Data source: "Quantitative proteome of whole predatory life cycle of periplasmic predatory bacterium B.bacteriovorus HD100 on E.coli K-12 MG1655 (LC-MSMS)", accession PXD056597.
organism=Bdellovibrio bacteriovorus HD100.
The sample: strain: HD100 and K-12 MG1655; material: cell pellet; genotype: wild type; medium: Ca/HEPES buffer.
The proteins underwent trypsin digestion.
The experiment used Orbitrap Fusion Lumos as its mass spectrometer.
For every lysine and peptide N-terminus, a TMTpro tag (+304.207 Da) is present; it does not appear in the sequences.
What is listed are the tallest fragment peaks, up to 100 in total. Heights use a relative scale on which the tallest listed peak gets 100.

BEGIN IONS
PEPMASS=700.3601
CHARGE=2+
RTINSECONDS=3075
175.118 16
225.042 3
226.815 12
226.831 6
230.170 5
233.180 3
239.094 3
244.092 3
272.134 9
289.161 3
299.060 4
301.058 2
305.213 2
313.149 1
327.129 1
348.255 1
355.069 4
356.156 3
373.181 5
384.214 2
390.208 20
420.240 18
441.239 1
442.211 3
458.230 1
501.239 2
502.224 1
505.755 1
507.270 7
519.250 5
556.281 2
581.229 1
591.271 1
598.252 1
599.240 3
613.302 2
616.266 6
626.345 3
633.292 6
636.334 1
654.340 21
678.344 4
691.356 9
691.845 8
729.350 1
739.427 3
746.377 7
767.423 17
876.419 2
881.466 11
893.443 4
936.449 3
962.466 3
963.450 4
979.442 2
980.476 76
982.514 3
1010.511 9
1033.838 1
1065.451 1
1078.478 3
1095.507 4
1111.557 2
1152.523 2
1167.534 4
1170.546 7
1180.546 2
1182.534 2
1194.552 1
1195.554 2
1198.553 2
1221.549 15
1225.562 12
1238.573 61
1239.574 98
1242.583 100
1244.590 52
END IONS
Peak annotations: 175.12 [y1], 272.13 [y2-NH3], 289.16 [y2], 305.21 [tag ion], 373.18 [y3-NH3], 390.21 [y3], 420.24 [b1], 501.24 [y4-H2O], 502.22 [y4-NH3], 507.27 [b2], 519.25 [y4], 616.27 [y5-NH3], 626.35 [a3], 633.29 [y5], 636.33 [b3-H2O], 654.34 [b3], 691.36 [parent-H2O++], 691.85 [parent-NH3++], 729.35 [y6-NH3], 739.43 [a4], 746.38 [y6], 767.42 [b4], 876.42 [y7-NH3], 881.47 [b5], 893.44 [y7], 962.47 [y8-H2O], 963.45 [y8-NH3], 980.48 [y8], 982.51 [a6], 1010.51 [b6], 1111.56 [b7]
First choice: DSFLNETNR
Est. probability: 0.99
Modifications: only the fixed ones
Chemical formula: C53[13C]7H95N15[15N]2O21
Calculated monoisotopic mass: 1398.7064 Da
Precursor error: -0.5 ppm
Explained intensity: 39%
Bond coverage: 8 of 8
Organism: Bdellovibrio bacteriovorus
Measured neutral mass: 1398.706 Da